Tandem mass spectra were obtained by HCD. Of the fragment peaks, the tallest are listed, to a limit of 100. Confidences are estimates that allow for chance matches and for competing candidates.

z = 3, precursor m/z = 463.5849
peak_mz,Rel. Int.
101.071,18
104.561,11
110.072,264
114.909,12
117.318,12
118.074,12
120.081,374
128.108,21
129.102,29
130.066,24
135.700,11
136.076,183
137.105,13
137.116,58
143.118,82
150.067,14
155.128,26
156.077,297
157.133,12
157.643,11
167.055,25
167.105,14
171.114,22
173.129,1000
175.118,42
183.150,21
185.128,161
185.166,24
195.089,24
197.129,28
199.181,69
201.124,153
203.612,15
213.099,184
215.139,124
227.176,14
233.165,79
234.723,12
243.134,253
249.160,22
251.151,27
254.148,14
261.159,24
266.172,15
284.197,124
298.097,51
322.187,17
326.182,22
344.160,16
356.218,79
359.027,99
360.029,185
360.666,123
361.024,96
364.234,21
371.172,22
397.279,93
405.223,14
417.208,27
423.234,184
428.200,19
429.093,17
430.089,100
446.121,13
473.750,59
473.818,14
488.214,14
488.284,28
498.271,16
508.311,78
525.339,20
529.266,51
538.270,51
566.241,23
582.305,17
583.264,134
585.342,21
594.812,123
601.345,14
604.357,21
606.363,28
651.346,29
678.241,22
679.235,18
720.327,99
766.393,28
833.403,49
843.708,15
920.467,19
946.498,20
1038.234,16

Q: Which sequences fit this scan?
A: SLLELLHC[Carbamidomethyl]PLGH
Est. probability: 0.99

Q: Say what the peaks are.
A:
173.13: a2
156.08: y1
110.07: imm. H
243.13: int LE
213.10: y2
423.23: y4
201.12: b2
583.26: y5
215.14: int LE-CO
594.81: y10^2
360.67: y6^2
720.33: y6
143.12: int LG-CO
356.22: int LLE
199.18: int LL-CO
473.75: y8^2
529.27: y9-H2O^2
298.10: int HC[Carbamidomethyl]
538.27: y9^2
833.40: y7
651.35: y11^2
251.15: int LH
417.21: y7^2
195.09: y2-H2O
371.17: int C[Carbamidomethyl]PL
171.11: int LG
326.18: y3
364.23: int LLH
946.50: y8
227.18: int LL
405.22: y4-H2O